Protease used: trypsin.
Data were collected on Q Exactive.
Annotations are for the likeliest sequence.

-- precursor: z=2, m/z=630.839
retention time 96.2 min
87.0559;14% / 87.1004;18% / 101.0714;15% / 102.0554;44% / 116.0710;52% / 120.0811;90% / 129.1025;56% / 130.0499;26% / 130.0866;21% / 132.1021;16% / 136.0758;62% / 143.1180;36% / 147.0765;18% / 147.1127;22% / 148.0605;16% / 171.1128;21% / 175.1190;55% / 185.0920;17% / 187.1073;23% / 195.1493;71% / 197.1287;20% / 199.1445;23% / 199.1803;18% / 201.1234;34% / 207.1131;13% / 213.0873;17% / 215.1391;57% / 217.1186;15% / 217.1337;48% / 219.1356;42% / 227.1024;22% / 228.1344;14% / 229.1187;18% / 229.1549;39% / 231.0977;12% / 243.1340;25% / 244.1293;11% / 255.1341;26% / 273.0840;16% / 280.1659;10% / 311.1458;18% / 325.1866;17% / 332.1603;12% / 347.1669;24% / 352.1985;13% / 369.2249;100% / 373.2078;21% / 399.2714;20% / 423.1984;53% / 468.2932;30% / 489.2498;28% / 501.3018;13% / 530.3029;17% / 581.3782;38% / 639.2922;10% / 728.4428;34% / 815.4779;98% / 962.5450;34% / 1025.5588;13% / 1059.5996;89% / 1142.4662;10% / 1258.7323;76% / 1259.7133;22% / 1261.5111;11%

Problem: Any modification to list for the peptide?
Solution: Nope.

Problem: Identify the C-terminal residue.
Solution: Arginine, R.

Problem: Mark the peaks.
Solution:
ion	m/z
a1	87.0559
Imm-F	120.0811
y1	175.1190
int. SPF	332.1603
y3-NH3	352.1985
y3	369.2249
y4	468.2932
y9++	530.3029
y5	581.3782
y6	728.4428
y7	815.4779
y8	962.5450
y9	1059.5996

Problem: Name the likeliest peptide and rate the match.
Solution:
* NSPFSFLVPPR [0.99]

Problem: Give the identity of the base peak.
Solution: The signal at m/z 369.2249 corresponds to y3, namely the last 3 residues (PPR), charge 1+.

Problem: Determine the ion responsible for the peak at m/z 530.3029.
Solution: Ion: y9++. m/z: 530.3029. Corresponds to the last 9 residues (PFSFLVPPR), charge 2+.

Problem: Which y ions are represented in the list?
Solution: y1, y3, y4, y5, y6, y7, y8 and y9.